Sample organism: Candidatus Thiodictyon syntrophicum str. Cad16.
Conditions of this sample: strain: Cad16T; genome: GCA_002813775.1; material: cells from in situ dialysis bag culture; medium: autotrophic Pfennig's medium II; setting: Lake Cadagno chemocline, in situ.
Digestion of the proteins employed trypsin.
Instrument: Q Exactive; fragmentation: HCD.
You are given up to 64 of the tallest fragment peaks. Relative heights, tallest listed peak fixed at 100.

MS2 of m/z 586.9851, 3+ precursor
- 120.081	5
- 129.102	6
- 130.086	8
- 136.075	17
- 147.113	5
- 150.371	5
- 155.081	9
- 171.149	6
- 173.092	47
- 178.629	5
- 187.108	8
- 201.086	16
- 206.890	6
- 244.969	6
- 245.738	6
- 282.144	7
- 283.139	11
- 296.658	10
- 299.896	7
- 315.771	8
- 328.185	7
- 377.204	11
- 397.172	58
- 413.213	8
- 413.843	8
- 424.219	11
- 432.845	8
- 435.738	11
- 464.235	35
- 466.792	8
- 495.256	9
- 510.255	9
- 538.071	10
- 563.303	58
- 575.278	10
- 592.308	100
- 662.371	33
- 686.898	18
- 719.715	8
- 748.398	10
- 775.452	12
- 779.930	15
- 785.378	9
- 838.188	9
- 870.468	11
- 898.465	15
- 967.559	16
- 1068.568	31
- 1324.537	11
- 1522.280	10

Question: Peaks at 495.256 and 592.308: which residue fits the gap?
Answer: For a gap of 97.052, the match is proline (P), with residue mass 97.053.

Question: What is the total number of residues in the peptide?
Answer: Residues: 16.

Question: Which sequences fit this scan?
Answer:
1. AEADLRELLGVPANYK | confident, 99%

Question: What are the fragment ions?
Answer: 592.308 [y5+], 563.303 [y15+++], 173.092 [a2+], 1068.568 [b10+], 686.898 [y12++], 136.075 [immonium Y], 201.086 [b2+], 779.930 [y14++], 898.465 [b8+], 870.468 [a8+], 283.139 [int. PAN], 424.219 [y3+], 748.398 [y7+], 296.658 [y5++], 575.278 [y5-NH3+], 495.256 [y4+], 785.378 [b7+], 130.086 [y1-NH3+], 129.102 [y1-H2O+], 147.113 [y1+]